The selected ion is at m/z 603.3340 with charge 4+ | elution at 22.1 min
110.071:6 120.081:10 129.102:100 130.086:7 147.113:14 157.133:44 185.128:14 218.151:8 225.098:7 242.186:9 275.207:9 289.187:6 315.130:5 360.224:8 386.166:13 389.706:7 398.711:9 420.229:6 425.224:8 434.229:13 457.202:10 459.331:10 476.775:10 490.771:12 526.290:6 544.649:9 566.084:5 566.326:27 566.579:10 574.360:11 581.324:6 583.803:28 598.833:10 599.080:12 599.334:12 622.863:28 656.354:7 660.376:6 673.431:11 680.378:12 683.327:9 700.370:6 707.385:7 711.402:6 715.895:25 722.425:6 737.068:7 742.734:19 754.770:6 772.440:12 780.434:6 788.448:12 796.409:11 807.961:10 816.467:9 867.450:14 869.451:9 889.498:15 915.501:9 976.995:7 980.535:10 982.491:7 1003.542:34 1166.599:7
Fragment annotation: {"y1": 147.113, "y2": 275.207, "y4": 459.331, "y5": 574.360, "y6": 673.431, "y7": 788.448, "y8": 889.498, "y9": 1003.542, "y10(2+)": 566.326, "y11(2+)": 622.863, "y12(2+)": 680.378, "y13(2+)": 715.895, "y14(2+)": 772.440, "y15(2+)": 807.961, "y18(2+)": 915.501, "y19(3+)": 656.354, "y21(3+)": 742.734, "y22(3+)": 780.434, "b2": 185.128, "b5": 581.324, "b8": 796.409, "b8(2+)": 398.711, "b9": 867.450, "b9(2+)": 434.229, "b10": 980.535, "b10(2+)": 490.771, "b11(2+)": 526.290, "b12": 1166.599, "b12(2+)": 583.803, "b17(2+)": 869.451, "y1-18": 129.102, "y1-17": 130.086, "y13-17(2+)": 707.385, "b8-18(2+)": 389.706, "b9-18(2+)": 425.224, "a2": 157.133, "precursor-18(4+)": 598.833, "precursor-17(4+)": 599.080, "LK internal": 242.186, "H immonium": 110.071, "precursor-17(4+) 13C": 599.334}
Plausible peptides:
1. ALKMHGGTALADLKNTDVDALKK (confidence 99%)
PTMs: none; Precursor error: +0.8 ppm; Matched intensity: 78%; Backbone bonds with an ion: 18 of 22; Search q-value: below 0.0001; Species: Akkermansia muciniphila; Neutral mass: 2409.307 Da

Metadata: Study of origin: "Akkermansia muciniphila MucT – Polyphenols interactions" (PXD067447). The sample was taken from Akkermansia muciniphila ATCC BAA-835. Sample details: strain: MucT (ATCC BAA-835); material: cells; medium: basal medium; treatment: vehicle control; time: 21 h. Cleaved with trypsin. The fragmentation method was HCD, and the measurements were made on Orbitrap Exploris 480.